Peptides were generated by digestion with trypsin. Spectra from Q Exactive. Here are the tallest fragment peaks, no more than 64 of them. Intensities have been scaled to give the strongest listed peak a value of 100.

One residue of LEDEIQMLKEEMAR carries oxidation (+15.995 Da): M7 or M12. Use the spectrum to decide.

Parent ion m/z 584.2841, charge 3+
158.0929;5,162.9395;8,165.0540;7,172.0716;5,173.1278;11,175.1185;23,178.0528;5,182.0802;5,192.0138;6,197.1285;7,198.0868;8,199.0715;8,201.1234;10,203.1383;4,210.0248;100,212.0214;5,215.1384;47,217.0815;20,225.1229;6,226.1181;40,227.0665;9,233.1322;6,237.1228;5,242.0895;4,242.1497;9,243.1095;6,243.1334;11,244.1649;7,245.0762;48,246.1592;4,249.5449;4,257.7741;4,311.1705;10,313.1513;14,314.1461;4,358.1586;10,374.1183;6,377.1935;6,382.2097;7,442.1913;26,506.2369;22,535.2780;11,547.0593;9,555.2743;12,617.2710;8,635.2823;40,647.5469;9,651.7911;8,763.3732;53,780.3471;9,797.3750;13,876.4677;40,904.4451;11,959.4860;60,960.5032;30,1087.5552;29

A fit to y5 at 635.2823, y6 at 763.3732 and y7 at 876.4677 is obtained with M7 and not with M12. Assigned site M7: LEDEIQM[Oxidation]LKEEMAR.

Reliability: 0.99
Fragment assignments:
158.0929 y1-NH3
175.1185 y1
215.1384 a2
225.1229 b2-H2O
243.1334 b2
246.1592 y2
358.1586 b3
374.1183 int(EDE)
377.1935 y3
506.2369 y4
617.2710 y5-H2O
635.2823 y5
763.3732 y6
780.3471 b13-NH3^2+
876.4677 y7
1087.5552 y9-CH4SO